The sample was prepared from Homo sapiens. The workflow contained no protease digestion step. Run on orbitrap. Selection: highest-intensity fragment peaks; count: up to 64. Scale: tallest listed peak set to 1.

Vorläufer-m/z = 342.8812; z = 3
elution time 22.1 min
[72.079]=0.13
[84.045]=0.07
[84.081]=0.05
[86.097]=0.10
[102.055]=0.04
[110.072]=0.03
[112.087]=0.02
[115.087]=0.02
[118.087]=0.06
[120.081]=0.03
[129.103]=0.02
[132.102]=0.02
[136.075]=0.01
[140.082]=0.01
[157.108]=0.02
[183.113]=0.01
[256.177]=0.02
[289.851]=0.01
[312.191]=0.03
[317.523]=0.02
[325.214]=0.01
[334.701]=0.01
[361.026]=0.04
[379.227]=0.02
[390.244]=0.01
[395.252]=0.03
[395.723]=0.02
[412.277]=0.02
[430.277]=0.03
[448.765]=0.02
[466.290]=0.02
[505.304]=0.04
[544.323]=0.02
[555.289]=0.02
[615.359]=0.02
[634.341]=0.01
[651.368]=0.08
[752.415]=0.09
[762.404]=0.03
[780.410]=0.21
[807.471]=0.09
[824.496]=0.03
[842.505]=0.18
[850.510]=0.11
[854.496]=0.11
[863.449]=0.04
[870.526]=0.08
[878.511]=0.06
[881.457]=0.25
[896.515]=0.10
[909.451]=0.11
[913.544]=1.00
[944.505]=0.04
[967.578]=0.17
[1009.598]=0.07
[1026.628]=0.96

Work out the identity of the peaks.
| m/z | ion |
|---|---|
| 72.079 | immonium V |
| 86.097 | immonium L/I |
| 112.087 | immonium R-NH3 |
| 120.081 | b_2-NH3 2+ |
| 132.102 | y_1 |
| 256.177 | b_2 |
| 334.701 | b_6 2+ |
| 395.252 | b_3-NH3 |
| 412.277 | b_3 |
| 430.277 | y_4 |
| 466.290 | b_4-NH3 |
| 544.323 | y_5 |
| 615.359 | y_6 |
| 651.368 | b_6-NH3 |
| 807.471 | b_7-NH3 |
| 824.496 | b_7 |
| 870.526 | y_8 |
| 878.511 | b_8-NH3 |
| 1026.628 | parent |

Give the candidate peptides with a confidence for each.
RVRANARAL - 99%

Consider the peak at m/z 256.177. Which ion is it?
The peak at m/z 256.177 is the ion b_2, which here means the first 2 residues (RV), charge 1+.

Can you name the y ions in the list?
y1, y4, y5, y6 and y8.

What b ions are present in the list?
b2, b3, b6 and b7.